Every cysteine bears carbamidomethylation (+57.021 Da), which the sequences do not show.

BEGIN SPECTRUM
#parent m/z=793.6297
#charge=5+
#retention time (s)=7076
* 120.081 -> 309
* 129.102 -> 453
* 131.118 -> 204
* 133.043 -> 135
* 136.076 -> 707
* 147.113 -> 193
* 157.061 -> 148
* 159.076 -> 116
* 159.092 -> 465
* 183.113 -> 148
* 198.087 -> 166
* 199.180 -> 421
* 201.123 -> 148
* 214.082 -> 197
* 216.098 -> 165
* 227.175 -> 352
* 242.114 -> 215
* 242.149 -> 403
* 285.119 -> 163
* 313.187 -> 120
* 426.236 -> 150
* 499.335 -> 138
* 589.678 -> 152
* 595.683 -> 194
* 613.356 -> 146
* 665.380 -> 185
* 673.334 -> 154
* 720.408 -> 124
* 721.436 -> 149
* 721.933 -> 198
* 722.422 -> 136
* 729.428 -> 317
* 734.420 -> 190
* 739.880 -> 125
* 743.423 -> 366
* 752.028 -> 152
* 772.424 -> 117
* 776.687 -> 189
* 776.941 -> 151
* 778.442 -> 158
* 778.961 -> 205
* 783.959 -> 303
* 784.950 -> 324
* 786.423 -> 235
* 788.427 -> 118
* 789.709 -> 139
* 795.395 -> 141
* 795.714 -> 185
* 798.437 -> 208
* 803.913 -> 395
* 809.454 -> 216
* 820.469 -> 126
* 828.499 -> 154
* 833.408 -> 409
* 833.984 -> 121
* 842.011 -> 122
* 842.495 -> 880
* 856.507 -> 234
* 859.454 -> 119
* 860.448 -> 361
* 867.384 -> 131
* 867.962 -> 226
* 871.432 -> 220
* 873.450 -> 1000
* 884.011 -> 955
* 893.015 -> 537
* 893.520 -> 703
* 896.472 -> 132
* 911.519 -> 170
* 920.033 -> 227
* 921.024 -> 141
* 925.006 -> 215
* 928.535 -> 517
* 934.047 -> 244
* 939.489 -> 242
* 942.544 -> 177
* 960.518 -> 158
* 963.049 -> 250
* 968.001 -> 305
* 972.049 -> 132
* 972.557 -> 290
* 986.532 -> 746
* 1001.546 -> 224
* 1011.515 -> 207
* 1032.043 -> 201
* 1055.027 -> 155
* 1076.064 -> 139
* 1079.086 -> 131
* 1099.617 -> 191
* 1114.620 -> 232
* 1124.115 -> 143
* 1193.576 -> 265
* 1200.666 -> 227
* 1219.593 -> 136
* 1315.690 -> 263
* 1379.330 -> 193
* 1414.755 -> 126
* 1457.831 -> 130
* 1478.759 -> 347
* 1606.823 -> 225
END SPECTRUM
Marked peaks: 120.081 (F immonium); 129.102 (y1-H2O); 136.076 (Y immonium); 147.113 (y1); 159.076 (internal AS); 183.113 (internal VT-H2O); 198.087 (internal GSA-H2O); 199.180 (internal LL-CO); 201.123 (internal VT); 216.098 (internal GSA); 227.175 (internal LL); 242.149 (internal LQ); 313.187 (internal ALQ); 595.683 (b16³⁺); 613.356 (b5); 673.334 (y5); 722.422 (y6-CH4SO); 734.420 (b13-H2O²⁺); 739.880 (y12²⁺); 743.423 (b13²⁺); 783.959 (b14-H2O²⁺); 786.423 (y6); 795.395 (y13-NH3²⁺); 798.437 (b7); 803.913 (y13²⁺); 809.454 (y7-CH4SO); 833.984 (b15-NH3²⁺); 842.495 (b15²⁺); 860.448 (y14²⁺); 873.450 (y7); 884.011 (b16-H2O²⁺); 893.015 (b16²⁺); 893.520 (b8-H2O); 911.519 (b8); 920.033 (b17-NH3²⁺); 928.535 (b17²⁺); 939.489 (y16²⁺); 963.049 (b18-H2O²⁺); 968.001 (y17²⁺); 972.049 (b18²⁺); 972.557 (b18²⁺+i); 986.532 (y8); 1011.515 (y18²⁺); 1055.027 (y19²⁺); 1079.086 (b21-NH3²⁺); 1099.617 (y9); 1200.666 (y10); 1315.690 (y11); 1414.755 (y12-CH4SO); 1478.759 (y12); 1606.823 (y13)
Best hit: KLLEEQGIFLRASVVTASSGSALQYDTLISLM[+15.9949]EHLK [99%]
Mods: oxidation on M32
Theoretical neutral mass: 3963.1027 Da
Explained intensity: 63%
Bond coverage: 21 of 35
Measured neutral mass: 3963.112 Da
Order not fixed by the main ion series: K1-E5, Q6-G7, F9-S13, S21-A22, M32-L35

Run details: The protein sample was treated with trypsin for digestion. Mass spectrometer: Orbitrap Exploris 480. Fragmentation method: HCD.